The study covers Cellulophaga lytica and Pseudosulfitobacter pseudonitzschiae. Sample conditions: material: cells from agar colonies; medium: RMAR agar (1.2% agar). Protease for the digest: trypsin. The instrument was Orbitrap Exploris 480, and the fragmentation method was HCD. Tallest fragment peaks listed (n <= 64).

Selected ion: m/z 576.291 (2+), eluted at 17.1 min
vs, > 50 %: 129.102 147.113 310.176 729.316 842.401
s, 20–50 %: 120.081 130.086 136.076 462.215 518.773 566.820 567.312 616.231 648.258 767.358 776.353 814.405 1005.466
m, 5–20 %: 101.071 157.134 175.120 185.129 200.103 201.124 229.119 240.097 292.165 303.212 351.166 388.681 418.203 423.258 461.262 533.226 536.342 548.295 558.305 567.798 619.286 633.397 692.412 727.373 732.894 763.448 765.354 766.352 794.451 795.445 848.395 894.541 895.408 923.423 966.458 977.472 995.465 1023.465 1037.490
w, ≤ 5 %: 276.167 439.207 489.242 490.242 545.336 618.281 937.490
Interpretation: DDRNDLIYK, 99%
PTMs: none | Share of listed intensity explained: 55% | Bond coverage: 6 of 8 | Source protein: Protein translocase subunit SecA (secA, F0RFD6) | Protein's organism: Cellulophaga lytica | Order not fixed by the main ion series: R3-D5
Matched peaks: b7 = 842.401, y2 = 310.176, b6 = 729.316, y1-18 = 129.102, y1 = 147.113, Imm-Y = 136.076, b5 = 616.231, y8^2 = 518.773, b8 = 1005.466, a7 = 814.405, y1-17 = 130.086, internal-DL-28 = 201.124, a8 = 977.472, internal-DL = 229.119, y7^2 = 461.262, y2-18 = 292.165, y4 = 536.342, y3 = 423.258